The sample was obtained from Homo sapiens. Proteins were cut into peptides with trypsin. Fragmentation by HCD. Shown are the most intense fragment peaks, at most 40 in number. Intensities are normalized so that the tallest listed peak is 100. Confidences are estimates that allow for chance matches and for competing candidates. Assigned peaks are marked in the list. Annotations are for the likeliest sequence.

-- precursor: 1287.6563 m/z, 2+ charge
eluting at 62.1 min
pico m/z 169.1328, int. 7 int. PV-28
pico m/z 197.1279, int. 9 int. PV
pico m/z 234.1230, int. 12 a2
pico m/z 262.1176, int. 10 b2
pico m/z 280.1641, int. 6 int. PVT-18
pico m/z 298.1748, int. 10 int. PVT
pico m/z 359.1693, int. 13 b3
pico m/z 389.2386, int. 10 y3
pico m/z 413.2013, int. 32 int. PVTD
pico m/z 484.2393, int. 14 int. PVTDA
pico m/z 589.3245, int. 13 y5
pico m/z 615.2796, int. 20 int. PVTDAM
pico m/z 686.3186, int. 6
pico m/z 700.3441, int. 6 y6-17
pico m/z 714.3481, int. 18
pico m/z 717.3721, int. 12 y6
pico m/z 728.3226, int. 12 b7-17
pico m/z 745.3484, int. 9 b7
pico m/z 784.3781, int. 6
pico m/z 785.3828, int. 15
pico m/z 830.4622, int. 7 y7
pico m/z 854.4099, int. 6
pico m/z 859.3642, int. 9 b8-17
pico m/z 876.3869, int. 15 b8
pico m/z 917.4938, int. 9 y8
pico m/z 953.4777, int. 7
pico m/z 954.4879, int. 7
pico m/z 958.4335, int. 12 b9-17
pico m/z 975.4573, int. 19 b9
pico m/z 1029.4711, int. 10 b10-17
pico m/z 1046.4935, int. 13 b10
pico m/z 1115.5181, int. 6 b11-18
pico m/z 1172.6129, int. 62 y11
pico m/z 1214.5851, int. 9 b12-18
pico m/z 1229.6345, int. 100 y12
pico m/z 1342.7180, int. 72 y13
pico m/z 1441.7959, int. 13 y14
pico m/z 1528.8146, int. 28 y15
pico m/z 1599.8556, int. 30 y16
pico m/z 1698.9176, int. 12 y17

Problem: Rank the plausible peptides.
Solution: NFPVTDAMVASVLGPGTSLQAELEK
Certainty: high, 99%

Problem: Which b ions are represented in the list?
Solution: b2, b3, b7, b8, b9 and b10.

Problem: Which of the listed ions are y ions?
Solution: y3, y5, y6, y7, y8, y11, y12, y13, y14, y15, y16 and y17.

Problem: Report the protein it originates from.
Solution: Polyunsaturated fatty acid lipoxygenase ALOX15B (ALOX15B, O15296), residues 260 to 284.

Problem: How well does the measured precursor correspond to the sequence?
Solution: Using the theoretical m/z of 1287.6596, one obtains an error of -2.6 ppm.